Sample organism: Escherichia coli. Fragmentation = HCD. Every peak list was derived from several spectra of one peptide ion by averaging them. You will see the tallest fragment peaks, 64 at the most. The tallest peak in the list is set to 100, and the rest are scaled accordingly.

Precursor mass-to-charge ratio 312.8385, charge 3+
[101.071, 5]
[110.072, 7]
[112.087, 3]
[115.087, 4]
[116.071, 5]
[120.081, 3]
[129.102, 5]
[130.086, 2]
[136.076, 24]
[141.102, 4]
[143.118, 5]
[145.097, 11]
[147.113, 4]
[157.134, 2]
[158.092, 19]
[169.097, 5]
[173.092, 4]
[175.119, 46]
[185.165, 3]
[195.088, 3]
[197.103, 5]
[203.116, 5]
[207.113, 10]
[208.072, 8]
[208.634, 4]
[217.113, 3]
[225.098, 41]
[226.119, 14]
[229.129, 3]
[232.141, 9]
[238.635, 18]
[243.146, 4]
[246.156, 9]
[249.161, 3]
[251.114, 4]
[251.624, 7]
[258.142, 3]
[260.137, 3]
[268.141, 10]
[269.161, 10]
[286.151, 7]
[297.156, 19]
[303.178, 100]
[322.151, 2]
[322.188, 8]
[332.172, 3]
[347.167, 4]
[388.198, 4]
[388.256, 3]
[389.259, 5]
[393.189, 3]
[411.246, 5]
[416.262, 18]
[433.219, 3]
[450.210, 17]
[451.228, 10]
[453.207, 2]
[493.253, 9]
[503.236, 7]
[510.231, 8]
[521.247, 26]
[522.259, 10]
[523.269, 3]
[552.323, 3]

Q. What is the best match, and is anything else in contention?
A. SHPAGALGAR (prob. 99%)

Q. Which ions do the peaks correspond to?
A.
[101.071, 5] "unknown"
[110.072, 7] "imm. H"
[112.087, 3] "imm. R-NH3"
[115.087, 4] "unknown"
[116.071, 5] "unknown"
[120.081, 3] "unknown"
[129.102, 5] "unknown"
[130.086, 2] "unknown"
[136.076, 24] "unknown"
[141.102, 4] "internal PA-CO"
[143.118, 5] "unknown"
[145.097, 11] "unknown"
[147.113, 4] "unknown"
[157.134, 2] "unknown"
[158.092, 19] "y1-NH3+"
[169.097, 5] "internal PA"
[173.092, 4] "unknown"
[175.119, 46] "y1+"
[185.165, 3] "unknown"
[195.088, 3] "unknown"
[197.103, 5] "unknown"
[203.116, 5] "unknown"
[207.113, 10] "unknown"
[208.072, 8] "unknown"
[208.634, 4] "y4++"
[217.113, 3] "unknown"
[225.098, 41] "b2+"
[226.119, 14] "internal PAG"
[229.129, 3] "y2-NH3+"
[232.141, 9] "unknown"
[238.635, 18] "unknown"
[243.146, 4] "unknown"
[246.156, 9] "y2+"
[249.161, 3] "unknown"
[251.114, 4] "unknown"
[251.624, 7] "unknown"
[258.142, 3] "unknown"
[260.137, 3] "unknown"
[268.141, 10] "unknown"
[269.161, 10] "unknown"
[286.151, 7] "y3-NH3+"
[297.156, 19] "internal PAGA"
[303.178, 100] "y3+"
[322.151, 2] "b3+"
[322.188, 8] "unknown"
[332.172, 3] "unknown"
[347.167, 4] "unknown"
[388.198, 4] "unknown"
[388.256, 3] "unknown"
[389.259, 5] "unknown"
[393.189, 3] "b4+"
[411.246, 5] "unknown"
[416.262, 18] "y4+"
[433.219, 3] "unknown"
[450.210, 17] "b5+"
[451.228, 10] "unknown"
[453.207, 2] "unknown"
[493.253, 9] "a6+"
[503.236, 7] "b6-H2O+"
[510.231, 8] "unknown"
[521.247, 26] "b6+"
[522.259, 10] "b6+ isotope"
[523.269, 3] "b6+ 2nd isotope"
[552.323, 3] "unknown"